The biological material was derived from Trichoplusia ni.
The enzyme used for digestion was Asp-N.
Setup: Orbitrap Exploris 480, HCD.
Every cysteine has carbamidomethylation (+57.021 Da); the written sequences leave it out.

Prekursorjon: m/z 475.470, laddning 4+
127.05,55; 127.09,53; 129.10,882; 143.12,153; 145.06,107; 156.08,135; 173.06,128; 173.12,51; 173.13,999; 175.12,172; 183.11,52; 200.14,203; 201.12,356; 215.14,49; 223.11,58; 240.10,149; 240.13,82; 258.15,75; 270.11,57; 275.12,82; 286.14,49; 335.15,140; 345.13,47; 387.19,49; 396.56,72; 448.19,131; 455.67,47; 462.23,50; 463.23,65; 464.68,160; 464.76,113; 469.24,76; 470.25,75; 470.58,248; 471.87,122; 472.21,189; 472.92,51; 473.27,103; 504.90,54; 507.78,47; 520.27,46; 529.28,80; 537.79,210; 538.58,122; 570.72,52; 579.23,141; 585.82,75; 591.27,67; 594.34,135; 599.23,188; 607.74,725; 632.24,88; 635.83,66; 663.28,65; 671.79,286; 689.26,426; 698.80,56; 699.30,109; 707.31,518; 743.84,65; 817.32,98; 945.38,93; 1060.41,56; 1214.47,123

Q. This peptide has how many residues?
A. 17 residues in total.

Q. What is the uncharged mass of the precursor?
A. 1897.851 Da, obtained as 4 × (m/z − 1.00728).

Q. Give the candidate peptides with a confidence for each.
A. DGITVAKGPDQQGCHCR
Match confidence: 99%

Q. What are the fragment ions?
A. y1 at 175.12; y2 at 335.15; y3 at 472.21; y4 at 632.24; y5 at 689.26; y5++ at 345.13; y6 at 817.32; y7 at 945.38; y8 at 1060.41; y9++ at 579.23; y10 at 1214.47; y10++ at 607.74; y11++ at 671.79; y11+++ at 448.19; y12++ at 707.31; y12+++ at 471.87; y13+++ at 504.90; y14+++ at 538.58; b2 at 173.06; b3 at 286.14; b4 at 387.19; y7-NH3++ at 464.68; y9-NH3++ at 570.72; y10-NH3++ at 599.23; y11-NH3++ at 663.28; y12-NH3++ at 698.80; b10-NH3++ at 469.24; a2 at 145.06; a3 at 258.15; internal-TV-CO at 173.13; internal-TV-H2O at 183.11; internal-AK at 200.14; internal-TV at 201.12; internal-IT at 215.14; internal-GPD at 270.11

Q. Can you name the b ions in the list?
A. b2, b3 and b4.

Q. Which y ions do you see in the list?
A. y1, y2, y3, y4, y5, y6, y7, y8, y9, y10, y11, y12, y13 and y14.

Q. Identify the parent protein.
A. Hemolin (LOC113507179, A0A7E5WY89), residues 1547 to 1563.